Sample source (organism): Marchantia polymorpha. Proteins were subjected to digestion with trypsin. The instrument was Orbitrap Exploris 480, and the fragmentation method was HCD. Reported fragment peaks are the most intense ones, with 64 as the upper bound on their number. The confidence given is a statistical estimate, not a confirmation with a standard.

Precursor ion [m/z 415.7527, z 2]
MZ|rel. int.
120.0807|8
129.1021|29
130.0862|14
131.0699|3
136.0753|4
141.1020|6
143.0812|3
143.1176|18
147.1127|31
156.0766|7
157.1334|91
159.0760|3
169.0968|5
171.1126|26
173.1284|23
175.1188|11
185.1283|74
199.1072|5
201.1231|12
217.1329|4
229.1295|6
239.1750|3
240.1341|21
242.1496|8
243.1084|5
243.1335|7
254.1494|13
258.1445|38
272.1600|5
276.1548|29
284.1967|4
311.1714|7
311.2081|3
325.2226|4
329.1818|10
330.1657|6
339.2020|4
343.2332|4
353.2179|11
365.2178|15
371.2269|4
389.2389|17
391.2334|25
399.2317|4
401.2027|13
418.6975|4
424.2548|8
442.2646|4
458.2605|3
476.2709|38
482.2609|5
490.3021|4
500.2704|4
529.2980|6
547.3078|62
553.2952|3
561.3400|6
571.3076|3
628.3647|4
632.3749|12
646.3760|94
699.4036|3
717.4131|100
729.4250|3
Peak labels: 147.1127 -> y1, 276.1548 -> y2, 389.2389 -> y3, 476.2709 -> y4, 547.3078 -> y5, 646.3760 -> y6, 717.4131 -> y7, 185.1283 -> b2, 284.1967 -> b3, 442.2646 -> b5, 129.1021 -> y1-H2O, 130.0862 -> y1-NH3, 258.1445 -> y2-H2O, 371.2269 -> y3-H2O, 458.2605 -> y4-H2O, 529.2980 -> y5-H2O, 628.3647 -> y6-H2O, 699.4036 -> y7-H2O, 424.2548 -> b5-H2O, 157.1334 -> a2, 143.1176 -> AV-CO internal, 159.0760 -> AS internal, 171.1126 -> AV internal, 173.1284 -> SL-CO internal, 201.1231 -> SL internal, 242.1496 -> AVA internal, 243.1335 -> LE internal, 254.1494 -> ASL-H2O internal, 272.1600 -> ASL internal, 329.1818 -> AVAS internal, 330.1657 -> SLE internal, 401.2027 -> ASLE internal
Ranked matches:
1) IAVASLEK: 0.99
Mods: none; Formula: C37H67N9O12; Calculated mass: 829.4909 Da; Error: -0.1 ppm; Matched intensity: 79%; Bond coverage: 7 of 7; Measured neutral mass: 829.491 Da; Order taken from the database: none